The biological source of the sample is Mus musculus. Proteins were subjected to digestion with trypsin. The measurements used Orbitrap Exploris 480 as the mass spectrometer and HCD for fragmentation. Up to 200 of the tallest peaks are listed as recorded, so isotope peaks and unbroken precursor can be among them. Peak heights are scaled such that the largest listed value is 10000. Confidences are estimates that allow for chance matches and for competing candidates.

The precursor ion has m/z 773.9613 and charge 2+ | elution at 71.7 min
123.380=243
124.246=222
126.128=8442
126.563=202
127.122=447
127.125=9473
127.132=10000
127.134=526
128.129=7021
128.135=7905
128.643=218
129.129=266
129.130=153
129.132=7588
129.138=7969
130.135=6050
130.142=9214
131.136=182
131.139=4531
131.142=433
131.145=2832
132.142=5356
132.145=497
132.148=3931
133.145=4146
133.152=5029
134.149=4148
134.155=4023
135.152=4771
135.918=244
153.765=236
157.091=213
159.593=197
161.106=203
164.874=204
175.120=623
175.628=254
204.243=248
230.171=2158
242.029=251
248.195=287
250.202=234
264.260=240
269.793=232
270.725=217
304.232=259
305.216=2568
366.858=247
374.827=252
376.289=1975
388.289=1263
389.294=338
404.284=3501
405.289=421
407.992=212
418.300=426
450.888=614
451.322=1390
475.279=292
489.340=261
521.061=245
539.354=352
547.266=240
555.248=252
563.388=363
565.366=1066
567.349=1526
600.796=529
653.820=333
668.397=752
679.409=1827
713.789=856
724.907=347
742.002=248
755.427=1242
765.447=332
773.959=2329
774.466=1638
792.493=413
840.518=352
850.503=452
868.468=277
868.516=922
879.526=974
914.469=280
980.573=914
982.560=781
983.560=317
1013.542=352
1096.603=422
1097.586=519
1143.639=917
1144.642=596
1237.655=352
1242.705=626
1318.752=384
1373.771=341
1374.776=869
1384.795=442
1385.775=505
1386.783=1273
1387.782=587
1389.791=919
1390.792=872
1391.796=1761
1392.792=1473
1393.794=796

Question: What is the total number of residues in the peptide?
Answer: Its length is 8 residues.

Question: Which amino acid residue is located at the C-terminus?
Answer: Lysine (K).

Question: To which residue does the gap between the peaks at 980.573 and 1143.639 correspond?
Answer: The spacing of 163.066 matches tyrosine (Y), whose residue mass is 163.063.

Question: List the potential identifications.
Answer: (tmtpro)-VYTSLNNK(tmtpro)
Assignment confidence: 99%

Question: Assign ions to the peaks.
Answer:
126.128	reporter ion
127.122	reporter ion
127.125	reporter ion
127.132	reporter ion
127.134	reporter ion
128.129	reporter ion
128.135	reporter ion
129.129	reporter ion
129.130	reporter ion
129.132	reporter ion
129.138	reporter ion
130.135	reporter ion
130.142	reporter ion
131.136	reporter ion
131.139	reporter ion
131.142	reporter ion
131.145	reporter ion
132.142	reporter ion
132.145	reporter ion
132.148	reporter ion
133.145	reporter ion
133.152	reporter ion
134.149	reporter ion
134.155	reporter ion
135.152	reporter ion
305.216	tag ion
376.289	a1
404.284	b1
405.289	b1 iso1
451.322	y1
539.354	a2
565.366	y2
567.349	b2
668.397	b3
679.409	y3
755.427	b4
765.447	parent-NH3^2+
773.959	parent^2+
774.466	parent^2+ iso1
792.493	y4
840.518	a5
850.503	b5-H2O
868.516	b5
879.526	y5
980.573	y6
982.560	b6
983.560	b6 iso1
1096.603	b7
1143.639	y7
1144.642	y7 iso1

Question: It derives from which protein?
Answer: Telomere-associated protein RIF1 (Rif1, Q6PR54), residues 874 to 881.

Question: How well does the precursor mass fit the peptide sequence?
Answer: m/z (calc) = 773.9579; error = +4.4 ppm.